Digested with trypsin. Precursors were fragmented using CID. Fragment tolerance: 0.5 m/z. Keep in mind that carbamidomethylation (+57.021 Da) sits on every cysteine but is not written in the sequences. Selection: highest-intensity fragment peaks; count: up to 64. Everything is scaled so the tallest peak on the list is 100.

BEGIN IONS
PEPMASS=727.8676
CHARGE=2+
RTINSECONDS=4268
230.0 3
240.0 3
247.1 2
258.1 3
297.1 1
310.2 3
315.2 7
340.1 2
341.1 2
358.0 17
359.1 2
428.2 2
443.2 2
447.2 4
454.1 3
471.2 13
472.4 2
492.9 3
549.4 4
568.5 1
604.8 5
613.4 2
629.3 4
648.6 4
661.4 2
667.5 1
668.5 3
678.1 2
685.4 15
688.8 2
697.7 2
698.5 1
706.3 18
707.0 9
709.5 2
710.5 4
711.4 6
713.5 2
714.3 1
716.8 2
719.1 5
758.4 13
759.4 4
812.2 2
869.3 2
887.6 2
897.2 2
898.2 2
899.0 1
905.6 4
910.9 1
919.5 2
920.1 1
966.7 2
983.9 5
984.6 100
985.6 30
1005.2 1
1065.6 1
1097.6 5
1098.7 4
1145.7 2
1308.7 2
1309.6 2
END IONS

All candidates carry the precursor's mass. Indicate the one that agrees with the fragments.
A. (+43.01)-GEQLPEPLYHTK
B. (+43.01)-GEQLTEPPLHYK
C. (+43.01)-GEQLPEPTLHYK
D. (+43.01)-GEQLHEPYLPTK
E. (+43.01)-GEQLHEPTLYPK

C, i.e. (+43.01)-GEQLPEPTLHYK. Looking at matched b and y ions, we get 16 for A, 13 for B, 18 for C, 11 for D and 10 for E.

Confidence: 85%
Fragment ions: 310.2 y(2) | 447.2 y(3) | 661.4 y(5) | 758.4 y(6) | 984.6 y(8) | 492.9 y(8)++ | 1097.6 y(9) | 549.4 y(9)++ | 678.1 y(11)++ | 230.0 b(2) | 358.0 b(3) | 471.2 b(4) | 1145.7 b(10) | 1308.7 b(11) | 869.3 y(7)-H2O | 341.1 b(3)-NH3 | 454.1 b(4)-NH3 | 359.1 b(3) isotope | 472.4 b(4) isotope | 759.4 y(6) isotope | 985.6 y(8) isotope | 1098.7 y(9) isotope | 1309.6 b(11) isotope